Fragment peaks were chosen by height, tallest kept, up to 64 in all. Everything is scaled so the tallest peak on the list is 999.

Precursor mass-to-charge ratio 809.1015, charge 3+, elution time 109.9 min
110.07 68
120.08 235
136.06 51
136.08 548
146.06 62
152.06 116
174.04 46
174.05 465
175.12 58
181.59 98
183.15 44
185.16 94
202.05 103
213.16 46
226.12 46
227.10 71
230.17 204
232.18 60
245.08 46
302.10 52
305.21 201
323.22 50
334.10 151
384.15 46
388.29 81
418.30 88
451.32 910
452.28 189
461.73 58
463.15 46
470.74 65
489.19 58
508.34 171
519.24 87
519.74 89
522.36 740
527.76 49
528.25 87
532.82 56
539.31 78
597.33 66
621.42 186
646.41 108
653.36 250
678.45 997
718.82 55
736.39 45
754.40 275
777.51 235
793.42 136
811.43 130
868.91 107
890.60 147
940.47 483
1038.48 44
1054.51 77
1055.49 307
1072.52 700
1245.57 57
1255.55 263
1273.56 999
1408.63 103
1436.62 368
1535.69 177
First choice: [TMTpro]-FSNTGEDW[Dioxidation]YVLVGVAK[TMTpro], very likely
Chemical formula: C99[13C]14H171N21[15N]4O33
Mass error: +0.2 ppm
Share of listed intensity explained: 70%
Bonds covered: 15 of 15
Protein: Splicing factor 3B subunit 3 (Sf3b3, Q921M3)
Residues: 896-911
Species: Mus musculus
Residues whose order the peaks leave open: none
Peak labels: 120.08 -> imm F, 136.08 -> imm Y, 185.16 -> int. VL-CO, 213.16 -> int. VL, 245.08 -> int. ED, 302.10 -> int. GED, 305.21 -> intact tag, 334.10 -> int. DW[Dioxidation], 451.32 -> y(1), 452.28 -> b(1), 463.15 -> int. EDW[Dioxidation], 522.36 -> y(2), 539.31 -> b(2), 621.42 -> y(3), 653.36 -> b(3), 678.45 -> y(4), 736.39 -> b(4)-H2O, 754.40 -> b(4), 777.51 -> y(5), 793.42 -> b(5)-H2O, 811.43 -> b(5), 890.60 -> y(6), 940.47 -> b(6), 1055.49 -> b(7), 1245.57 -> a(8), 1255.55 -> b(8)-H2O, 1273.56 -> b(8), 1408.63 -> a(9), 1436.62 -> b(9), 1535.69 -> b(10)

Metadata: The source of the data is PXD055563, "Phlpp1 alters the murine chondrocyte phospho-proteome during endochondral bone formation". Taxon: Mus musculus. Sample details: material: chondrocytes; extract: phosphopeptide enriched (Fe-NTA); fraction: 01. The enzyme used for digestion was trypsin. Instrument used: Orbitrap Fusion Lumos.